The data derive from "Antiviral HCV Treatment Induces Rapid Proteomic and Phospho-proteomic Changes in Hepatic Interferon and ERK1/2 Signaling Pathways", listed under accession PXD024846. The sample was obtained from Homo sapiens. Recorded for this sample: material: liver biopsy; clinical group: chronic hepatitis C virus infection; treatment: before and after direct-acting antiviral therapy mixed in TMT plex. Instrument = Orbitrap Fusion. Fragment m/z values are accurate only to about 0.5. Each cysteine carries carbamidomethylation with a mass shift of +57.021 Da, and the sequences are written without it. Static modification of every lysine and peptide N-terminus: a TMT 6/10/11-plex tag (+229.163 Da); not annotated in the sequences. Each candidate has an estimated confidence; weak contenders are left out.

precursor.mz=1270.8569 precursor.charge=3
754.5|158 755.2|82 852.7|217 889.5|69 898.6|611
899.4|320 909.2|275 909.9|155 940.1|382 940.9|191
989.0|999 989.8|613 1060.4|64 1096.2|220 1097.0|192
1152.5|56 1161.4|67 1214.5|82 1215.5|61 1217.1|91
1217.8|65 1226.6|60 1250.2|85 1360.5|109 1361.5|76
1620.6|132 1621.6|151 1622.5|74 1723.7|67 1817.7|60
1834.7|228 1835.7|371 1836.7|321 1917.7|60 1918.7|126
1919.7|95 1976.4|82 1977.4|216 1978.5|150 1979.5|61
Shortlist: not identified